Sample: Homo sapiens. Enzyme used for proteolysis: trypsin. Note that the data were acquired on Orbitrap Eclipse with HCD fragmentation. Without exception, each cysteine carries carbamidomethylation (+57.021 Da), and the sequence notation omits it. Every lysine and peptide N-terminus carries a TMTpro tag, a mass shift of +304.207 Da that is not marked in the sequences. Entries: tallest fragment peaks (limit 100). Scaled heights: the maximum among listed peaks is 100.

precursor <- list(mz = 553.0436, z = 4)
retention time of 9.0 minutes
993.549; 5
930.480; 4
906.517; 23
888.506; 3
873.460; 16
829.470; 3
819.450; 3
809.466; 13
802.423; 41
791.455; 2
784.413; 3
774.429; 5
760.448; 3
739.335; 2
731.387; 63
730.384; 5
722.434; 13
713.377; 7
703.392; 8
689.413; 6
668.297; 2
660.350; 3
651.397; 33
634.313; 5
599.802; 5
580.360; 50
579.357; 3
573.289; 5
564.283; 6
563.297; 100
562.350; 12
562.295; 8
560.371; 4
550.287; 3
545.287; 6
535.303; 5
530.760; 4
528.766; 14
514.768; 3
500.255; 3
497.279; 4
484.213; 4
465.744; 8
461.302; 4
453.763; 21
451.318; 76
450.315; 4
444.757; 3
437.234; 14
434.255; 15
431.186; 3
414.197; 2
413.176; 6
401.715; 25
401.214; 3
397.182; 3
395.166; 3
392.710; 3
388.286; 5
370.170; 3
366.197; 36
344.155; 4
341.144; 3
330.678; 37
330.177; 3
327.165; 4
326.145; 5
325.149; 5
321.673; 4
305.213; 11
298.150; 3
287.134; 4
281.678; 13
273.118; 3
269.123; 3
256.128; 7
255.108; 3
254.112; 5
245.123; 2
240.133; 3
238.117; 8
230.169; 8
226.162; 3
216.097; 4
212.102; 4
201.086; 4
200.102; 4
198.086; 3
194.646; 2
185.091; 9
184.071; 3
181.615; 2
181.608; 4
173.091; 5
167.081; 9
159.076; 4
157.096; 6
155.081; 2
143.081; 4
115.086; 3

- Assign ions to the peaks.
  y1 451.318; y1++ 226.162; y2 580.360; y3 651.397; y4 722.434; y5 809.466; y6 906.517; y6++ 453.763; y7 993.549; y7++ 497.279; b1 434.255; b2 563.297; b3 660.350; b4 731.387; b5 802.423; b6 873.460; b7 930.480; y2-H2O 562.350; y2-H2O++ 281.678; y5-H2O 791.455; y6-H2O 888.506; y6-H2O++ 444.757; b2-H2O 545.287; b4-H2O 713.377; b5-H2O 784.413; a2 535.303; a4 703.392; a5 774.429; AA-CO internal 115.086; AA internal 143.081; SP-CO internal 157.096; AS internal 159.076; SP-H2O internal 167.081; AE-CO internal 173.091; SP internal 185.091; AGS-H2O internal 198.086; AAG internal 200.102; AE internal 201.086; AGS internal 216.097; ASP-H2O internal 238.117; PAA internal 240.133; ASP internal 256.128; AGSG internal 273.118; AAGS internal 287.134; AASP internal 327.165; tag ion 305.213

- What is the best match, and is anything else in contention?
  #1 EEPAAAGSGAASPSAAEK | 0.99

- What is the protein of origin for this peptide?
  Myristoylated alanine-rich C-kinase substrate (MARCKS, P29966), residues 70 to 87.